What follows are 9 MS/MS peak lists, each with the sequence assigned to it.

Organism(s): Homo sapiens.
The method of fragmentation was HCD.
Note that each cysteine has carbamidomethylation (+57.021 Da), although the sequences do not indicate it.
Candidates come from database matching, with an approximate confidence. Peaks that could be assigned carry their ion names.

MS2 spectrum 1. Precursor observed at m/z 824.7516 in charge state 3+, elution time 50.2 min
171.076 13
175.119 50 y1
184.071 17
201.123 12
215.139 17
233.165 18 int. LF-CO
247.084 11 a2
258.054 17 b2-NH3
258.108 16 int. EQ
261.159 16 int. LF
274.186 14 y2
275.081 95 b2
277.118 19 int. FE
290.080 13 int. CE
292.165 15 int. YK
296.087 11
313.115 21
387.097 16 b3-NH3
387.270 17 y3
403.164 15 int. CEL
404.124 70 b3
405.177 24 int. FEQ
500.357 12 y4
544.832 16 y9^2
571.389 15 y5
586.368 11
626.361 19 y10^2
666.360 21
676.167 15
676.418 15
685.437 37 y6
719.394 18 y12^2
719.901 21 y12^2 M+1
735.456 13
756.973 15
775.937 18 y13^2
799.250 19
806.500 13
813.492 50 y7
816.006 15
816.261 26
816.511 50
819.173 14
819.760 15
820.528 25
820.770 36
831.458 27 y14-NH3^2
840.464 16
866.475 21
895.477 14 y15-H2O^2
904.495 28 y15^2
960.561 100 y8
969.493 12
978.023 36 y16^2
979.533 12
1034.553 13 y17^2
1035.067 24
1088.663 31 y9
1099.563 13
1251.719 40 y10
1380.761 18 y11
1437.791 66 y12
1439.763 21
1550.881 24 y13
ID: NCELFEQLGEYKFQNALLVR via the M+1 peak 0.90
Theoretical neutral mass: 2470.2315 Da | Intensity explained: 67%

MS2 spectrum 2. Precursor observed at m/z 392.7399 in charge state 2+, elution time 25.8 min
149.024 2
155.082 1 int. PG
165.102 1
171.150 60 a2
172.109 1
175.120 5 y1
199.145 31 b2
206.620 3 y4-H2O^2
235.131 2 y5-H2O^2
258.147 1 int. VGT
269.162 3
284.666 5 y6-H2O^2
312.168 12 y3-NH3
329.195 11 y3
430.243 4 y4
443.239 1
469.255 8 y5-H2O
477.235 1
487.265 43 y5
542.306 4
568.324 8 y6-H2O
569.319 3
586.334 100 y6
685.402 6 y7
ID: VVVGTPGR 0.99
Theoretical neutral mass: 783.4603 Da | Precursor error: +6.3 ppm | Intensity explained: 95%

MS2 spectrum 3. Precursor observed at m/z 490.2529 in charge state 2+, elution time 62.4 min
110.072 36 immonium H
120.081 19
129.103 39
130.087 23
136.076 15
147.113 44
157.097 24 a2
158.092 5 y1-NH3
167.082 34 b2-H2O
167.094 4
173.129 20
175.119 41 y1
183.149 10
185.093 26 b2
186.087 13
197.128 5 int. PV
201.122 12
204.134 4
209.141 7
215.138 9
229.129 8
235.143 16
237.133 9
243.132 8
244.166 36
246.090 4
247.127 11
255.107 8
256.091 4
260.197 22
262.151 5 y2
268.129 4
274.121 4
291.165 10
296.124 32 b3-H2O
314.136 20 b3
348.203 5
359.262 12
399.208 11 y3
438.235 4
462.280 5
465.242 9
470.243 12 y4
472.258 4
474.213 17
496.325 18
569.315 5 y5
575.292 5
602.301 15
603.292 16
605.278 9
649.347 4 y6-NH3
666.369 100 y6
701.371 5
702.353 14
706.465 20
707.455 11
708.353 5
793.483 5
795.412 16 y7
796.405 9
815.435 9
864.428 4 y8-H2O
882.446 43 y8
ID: PSEPVAHSR 0.99
Theoretical neutral mass: 978.4883 Da | Precursor error: +3.0 ppm | Intensity explained: 43%

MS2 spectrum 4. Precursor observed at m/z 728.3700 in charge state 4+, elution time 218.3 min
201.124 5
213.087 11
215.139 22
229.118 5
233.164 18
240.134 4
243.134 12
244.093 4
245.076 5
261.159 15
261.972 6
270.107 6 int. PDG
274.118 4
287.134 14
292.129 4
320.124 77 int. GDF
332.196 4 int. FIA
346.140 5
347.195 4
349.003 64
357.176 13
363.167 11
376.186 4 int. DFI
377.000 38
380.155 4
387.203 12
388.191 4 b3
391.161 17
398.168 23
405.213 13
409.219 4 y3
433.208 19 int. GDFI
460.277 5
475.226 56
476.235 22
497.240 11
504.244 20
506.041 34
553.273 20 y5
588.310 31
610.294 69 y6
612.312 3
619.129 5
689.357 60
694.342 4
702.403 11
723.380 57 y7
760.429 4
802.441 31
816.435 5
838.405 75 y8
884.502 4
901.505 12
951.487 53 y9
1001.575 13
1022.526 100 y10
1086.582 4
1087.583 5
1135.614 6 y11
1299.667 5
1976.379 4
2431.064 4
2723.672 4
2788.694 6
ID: (ac)-PTFVRSIPDGSEKGDFIALDLGGSSFR 0.90
Theoretical neutral mass: 2909.4559 Da | Precursor error: -1.7 ppm | Intensity explained: 42%

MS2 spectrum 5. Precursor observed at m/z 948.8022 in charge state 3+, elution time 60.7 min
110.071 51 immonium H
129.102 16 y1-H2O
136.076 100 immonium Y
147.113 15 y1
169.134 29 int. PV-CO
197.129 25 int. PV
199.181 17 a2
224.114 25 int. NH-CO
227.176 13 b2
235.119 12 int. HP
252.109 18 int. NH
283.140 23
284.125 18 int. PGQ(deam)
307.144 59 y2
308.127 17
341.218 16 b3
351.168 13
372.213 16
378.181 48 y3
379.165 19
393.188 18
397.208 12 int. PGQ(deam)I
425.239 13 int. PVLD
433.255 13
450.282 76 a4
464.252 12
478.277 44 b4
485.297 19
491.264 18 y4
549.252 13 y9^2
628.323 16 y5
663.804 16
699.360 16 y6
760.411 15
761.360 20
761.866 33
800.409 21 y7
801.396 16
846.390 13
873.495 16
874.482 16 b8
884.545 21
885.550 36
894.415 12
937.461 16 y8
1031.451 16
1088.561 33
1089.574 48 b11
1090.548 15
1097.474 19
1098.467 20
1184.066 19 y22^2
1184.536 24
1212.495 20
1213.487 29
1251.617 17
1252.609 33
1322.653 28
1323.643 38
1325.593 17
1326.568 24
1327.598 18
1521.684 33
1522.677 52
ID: ILNHPGQ(deam)ISAGYAPVLDCHTAHIACK 0.95
Theoretical neutral mass: 2843.3847 Da | Precursor error: +0.0 ppm | Intensity explained: 50%

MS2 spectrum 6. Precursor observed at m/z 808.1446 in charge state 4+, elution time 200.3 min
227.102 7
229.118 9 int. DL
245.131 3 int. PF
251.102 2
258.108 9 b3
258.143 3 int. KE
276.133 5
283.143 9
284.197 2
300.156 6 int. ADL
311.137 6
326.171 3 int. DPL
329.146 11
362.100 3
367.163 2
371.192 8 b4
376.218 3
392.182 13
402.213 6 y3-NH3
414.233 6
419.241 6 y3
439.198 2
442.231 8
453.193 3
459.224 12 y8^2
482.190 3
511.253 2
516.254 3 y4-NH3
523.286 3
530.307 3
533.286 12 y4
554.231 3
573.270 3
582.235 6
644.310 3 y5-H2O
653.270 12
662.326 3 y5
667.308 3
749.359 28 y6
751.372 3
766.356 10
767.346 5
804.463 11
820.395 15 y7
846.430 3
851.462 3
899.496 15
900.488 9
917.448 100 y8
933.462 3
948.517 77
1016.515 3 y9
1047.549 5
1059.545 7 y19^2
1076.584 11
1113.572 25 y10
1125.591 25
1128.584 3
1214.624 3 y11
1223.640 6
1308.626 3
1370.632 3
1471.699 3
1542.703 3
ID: AADLM(ox)AYCEAHAKEDPLLTPVPASENPFR 0.90
Theoretical neutral mass: 3228.5220 Da | Precursor error: +8.4 ppm | Intensity explained: 45%

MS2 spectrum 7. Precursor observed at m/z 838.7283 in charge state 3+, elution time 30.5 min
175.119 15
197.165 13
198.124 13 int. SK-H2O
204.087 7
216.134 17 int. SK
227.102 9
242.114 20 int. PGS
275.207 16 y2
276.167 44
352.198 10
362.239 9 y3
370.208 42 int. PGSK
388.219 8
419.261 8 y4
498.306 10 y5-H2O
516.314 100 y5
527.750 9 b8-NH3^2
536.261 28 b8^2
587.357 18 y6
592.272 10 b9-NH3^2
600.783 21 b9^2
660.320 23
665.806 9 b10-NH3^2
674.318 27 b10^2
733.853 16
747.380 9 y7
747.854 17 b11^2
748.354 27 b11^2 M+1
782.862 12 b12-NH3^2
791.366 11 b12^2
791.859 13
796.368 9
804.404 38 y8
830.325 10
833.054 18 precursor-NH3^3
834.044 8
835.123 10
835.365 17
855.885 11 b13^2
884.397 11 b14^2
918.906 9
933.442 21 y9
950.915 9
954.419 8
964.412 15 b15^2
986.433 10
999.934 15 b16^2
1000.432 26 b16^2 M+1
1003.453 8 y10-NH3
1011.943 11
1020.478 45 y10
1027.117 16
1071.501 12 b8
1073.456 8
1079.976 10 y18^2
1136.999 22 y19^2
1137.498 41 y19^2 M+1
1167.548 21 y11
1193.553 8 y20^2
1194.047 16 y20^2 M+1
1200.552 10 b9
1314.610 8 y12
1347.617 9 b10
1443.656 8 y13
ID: KINHCRFDEFFSEGCAPGSKK 0.99
Theoretical neutral mass: 2513.1580 Da | Precursor error: +2.0 ppm | Intensity explained: 74%

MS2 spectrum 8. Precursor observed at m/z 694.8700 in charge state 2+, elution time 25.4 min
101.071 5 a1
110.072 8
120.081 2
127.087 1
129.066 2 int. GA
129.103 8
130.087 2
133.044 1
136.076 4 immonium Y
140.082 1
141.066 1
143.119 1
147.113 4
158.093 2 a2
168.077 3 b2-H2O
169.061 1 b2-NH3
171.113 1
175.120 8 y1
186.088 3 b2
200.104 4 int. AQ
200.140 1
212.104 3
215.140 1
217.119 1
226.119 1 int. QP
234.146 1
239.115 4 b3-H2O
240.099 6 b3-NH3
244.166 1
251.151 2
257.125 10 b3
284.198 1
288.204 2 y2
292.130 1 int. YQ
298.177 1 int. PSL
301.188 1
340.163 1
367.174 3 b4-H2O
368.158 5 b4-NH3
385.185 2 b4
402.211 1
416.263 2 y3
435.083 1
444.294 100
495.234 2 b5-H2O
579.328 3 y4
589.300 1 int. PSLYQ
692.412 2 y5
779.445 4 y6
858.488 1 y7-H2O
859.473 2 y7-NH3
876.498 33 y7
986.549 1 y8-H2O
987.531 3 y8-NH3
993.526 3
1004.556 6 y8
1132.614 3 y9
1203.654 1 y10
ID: QGAQQPSLYQIR 0.99
Theoretical neutral mass: 1387.7208 Da | Precursor error: +3.3 ppm | Intensity explained: 47%

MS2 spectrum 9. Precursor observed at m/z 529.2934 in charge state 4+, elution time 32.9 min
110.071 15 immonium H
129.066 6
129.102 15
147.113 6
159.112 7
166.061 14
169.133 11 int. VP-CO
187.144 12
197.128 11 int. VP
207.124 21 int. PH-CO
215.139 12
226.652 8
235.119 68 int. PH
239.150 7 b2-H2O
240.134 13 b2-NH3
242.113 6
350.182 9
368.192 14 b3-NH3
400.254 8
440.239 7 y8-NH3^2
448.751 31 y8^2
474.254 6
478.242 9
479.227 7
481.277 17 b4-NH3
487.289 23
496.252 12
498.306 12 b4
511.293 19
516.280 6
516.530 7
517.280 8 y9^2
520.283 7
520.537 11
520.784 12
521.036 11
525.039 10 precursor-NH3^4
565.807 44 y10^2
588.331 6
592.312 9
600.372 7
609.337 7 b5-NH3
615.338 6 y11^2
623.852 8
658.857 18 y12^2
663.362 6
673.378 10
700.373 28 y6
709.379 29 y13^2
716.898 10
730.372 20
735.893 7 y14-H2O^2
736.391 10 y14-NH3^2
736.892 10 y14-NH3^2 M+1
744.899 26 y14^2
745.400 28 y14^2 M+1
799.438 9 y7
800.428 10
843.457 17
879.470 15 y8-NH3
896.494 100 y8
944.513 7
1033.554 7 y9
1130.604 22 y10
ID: QKQLQATSVPHPVSRPLNN 0.99
Theoretical neutral mass: 2113.1392 Da | Precursor error: +2.5 ppm | Intensity explained: 64%